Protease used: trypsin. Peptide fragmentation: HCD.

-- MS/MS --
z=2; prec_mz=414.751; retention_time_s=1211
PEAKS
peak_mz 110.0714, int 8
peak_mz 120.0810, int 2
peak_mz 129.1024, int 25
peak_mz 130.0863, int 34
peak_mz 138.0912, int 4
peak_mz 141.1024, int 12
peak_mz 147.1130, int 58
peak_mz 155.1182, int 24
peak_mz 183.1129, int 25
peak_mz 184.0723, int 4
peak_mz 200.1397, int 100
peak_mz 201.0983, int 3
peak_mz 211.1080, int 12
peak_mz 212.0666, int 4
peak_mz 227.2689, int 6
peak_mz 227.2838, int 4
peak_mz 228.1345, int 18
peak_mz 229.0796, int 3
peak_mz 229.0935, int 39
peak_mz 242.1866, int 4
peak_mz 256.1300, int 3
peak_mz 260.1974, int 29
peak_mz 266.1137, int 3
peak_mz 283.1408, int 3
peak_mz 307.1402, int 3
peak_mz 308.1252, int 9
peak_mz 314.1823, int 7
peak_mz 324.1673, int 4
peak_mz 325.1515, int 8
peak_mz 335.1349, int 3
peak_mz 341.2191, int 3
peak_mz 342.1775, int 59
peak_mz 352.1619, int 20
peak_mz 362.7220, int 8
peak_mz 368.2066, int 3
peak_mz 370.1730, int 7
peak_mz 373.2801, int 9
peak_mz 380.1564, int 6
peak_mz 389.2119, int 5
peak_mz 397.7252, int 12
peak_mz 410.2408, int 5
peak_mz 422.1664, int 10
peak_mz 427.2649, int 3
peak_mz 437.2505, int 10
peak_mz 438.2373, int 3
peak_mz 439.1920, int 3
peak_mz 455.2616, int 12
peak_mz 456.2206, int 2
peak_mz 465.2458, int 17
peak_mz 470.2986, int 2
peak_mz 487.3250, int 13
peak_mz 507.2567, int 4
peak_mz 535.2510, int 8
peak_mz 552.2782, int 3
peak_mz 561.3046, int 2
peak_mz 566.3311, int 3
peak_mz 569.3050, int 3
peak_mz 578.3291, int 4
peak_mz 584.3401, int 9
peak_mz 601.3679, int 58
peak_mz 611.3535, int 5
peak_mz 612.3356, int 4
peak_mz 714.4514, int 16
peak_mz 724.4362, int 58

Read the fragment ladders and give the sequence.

Precursor neutral mass is 827.487 Da (m/z 414.751, charge state 2+).

Reading from the C-terminal end, the y series starts at water plus a proton (19.018):
y1 147.1130: +128.0952 = K
y2 260.1974: +113.0844 = L/I
y3 373.2801: +113.0827 = L/I
y4 487.3250: +114.0449 = N
y5 601.3679: +114.0429 = N
y6 714.4514: +113.0835 = L/I
Gap between the last y ion and the whole peptide (MH+): 114.04 = N

Starting from a proton (1.007), the b series reads from the N-terminus:
b2 228.1345: +227.1272 = tentatively A + R, or L/I + N, or Q + V, order unknown
b3 342.1775: +114.0430 = N
b4 456.2206: +114.0431 = N
b5 569.3050: +113.0844 = L/I
Taking water and the last b ion from MH+ leaves 241.18 = tentatively K + L/I, order unknown

Answer: the peptide is NLNNLIK, with calculated mass 827.487 Da. Telling L from I takes more than these masses.

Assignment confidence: 99%
Interpreted peaks: 147.1130 (y1), 260.1974 (y2), 373.2801 (y3), 487.3250 (y4), 601.3679 (y5), 714.4514 (y6), 228.1345 (b2), 342.1775 (b3), 456.2206 (b4), 569.3050 (b5), 129.1024 (y1-H2O), 130.0863 (y1-NH3), 242.1866 (y2-H2O), 470.2986 (y4-NH3), 584.3401 (y5-NH3), 211.1080 (b2-NH3), 324.1673 (b3-H2O), 325.1515 (b3-NH3), 439.1920 (b4-NH3), 552.2782 (b5-NH3), 200.1397 (a2), 314.1823 (a3), 201.0983 (int. NN-CO), 229.0935 (int. NN), 341.2191 (int. NLI), 455.2616 (int. LNNL)